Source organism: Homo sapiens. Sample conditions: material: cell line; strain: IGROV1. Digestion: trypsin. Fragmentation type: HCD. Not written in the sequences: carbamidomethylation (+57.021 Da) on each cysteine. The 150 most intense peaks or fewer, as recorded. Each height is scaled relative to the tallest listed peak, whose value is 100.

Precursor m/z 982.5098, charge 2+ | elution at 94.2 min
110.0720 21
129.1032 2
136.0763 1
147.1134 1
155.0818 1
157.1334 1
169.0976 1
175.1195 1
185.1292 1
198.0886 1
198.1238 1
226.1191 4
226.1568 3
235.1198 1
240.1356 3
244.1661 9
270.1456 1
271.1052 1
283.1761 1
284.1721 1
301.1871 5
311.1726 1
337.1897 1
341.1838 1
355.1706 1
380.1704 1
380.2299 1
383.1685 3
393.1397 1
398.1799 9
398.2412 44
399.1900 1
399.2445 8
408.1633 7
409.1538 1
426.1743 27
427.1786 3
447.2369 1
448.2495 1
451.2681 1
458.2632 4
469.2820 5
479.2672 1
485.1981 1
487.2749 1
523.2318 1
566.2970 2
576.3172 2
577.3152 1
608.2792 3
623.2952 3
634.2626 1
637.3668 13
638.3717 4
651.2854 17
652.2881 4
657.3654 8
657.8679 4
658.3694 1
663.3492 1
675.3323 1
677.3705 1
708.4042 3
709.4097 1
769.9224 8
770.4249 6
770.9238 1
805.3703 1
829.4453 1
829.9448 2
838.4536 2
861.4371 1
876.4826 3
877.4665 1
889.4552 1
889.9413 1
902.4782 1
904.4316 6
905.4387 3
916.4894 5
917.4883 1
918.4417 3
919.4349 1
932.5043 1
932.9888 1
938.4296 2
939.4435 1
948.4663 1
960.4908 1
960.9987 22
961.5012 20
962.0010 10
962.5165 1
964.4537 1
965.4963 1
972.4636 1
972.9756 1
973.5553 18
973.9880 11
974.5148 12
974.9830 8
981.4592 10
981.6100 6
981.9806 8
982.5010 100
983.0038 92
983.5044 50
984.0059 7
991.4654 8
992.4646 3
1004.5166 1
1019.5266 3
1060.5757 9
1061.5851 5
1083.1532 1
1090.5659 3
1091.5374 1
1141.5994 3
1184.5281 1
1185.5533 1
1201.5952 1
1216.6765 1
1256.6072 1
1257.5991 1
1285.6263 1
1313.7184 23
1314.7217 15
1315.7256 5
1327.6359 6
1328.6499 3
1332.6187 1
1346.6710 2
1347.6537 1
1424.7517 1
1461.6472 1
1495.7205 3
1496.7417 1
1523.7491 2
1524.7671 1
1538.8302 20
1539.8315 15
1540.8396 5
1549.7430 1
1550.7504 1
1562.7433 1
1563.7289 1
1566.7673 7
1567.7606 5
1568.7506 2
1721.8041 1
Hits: {"[Carbamyl]-GSTHPQPGVSPPAAPAAPGPK": "99%"}
Mods: carbamylation on the N-terminus; Calculated mass: 1962.9912 Da; Explained intensity: 79%; Species: Homo sapiens; Observed mass: 1963.005 Da
Peaks accounted for: 147.1134 is y1 | 244.1661 is y2 | 301.1871 is y3 | 398.2412 is y4 | 469.2820 is y5 | 637.3668 is y7 | 708.4042 is y8 | 876.4826 is y10 | 973.5553 is y11 | 487.2749 is y11++ | 1060.5757 is y12 | 1216.6765 is y14 | 1313.7184 is y15 | 657.3654 is y15++ | 1538.8302 is y17 | 769.9224 is y17++ | 838.4536 is y18++ | 932.5043 is y20++ | 426.1743 is b4 | 523.2318 is b5 | 651.2854 is b6 | 805.3703 is b8 | 904.4316 is b9 | 991.4654 is b10 | 1185.5533 is b12 | 1256.6072 is b13 | 1327.6359 is b14 | 1495.7205 is b16 | 1566.7673 is b17 | 129.1032 is y1-H2O | 226.1568 is y2-H2O | 283.1761 is y3-H2O | 380.2299 is y4-H2O | 1424.7517 is y16-NH3 | 829.4453 is y18-H2O++ | 829.9448 is y18-NH3++ | 271.1052 is b3-H2O | 408.1633 is b4-H2O | 634.2626 is b6-NH3 | 1549.7430 is b17-NH3 | 398.1799 is a4 | 623.2952 is a6 | 973.9880 is parent-NH3++ | 982.5010 is parent++ | 155.0818 is int. PG | 169.0976 is int. PA | 198.1238 is int. PQ-CO | 226.1191 is int. PQ | 235.1198 is int. HP | 240.1356 is int. PAA | 311.1726 is int. AAPA | 337.1897 is int. PPAA | 341.1838 is int. PGVS | 566.2970 is int. PQPGVS | 110.0720 is immonium H | 399.2445 is y4 M+1 | 427.1786 is b4 M+1 | 638.3717 is y7 M+1 | 652.2881 is b6 M+1 | 657.8679 is y15++ M+1 | 658.3694 is y15++ M+2 | 709.4097 is y8 M+1 | 770.4249 is y17++ M+1 | 770.9238 is y17++ M+2 | 905.4387 is b9 M+1 | 983.0038 is parent++ M+1 | 983.5044 is parent++ M+2 | 984.0059 is parent++ M+3 | 992.4646 is b10 M+1 | 1061.5851 is y12 M+1 | 1314.7217 is y15 M+1 | 1315.7256 is y15 M+2 | 1328.6499 is b14 M+1 | 1539.8315 is y17 M+1 | 1540.8396 is y17 M+2 | 1550.7504 is b17-NH3 M+1 | 1567.7606 is b17 M+1 | 1568.7506 is b17 M+2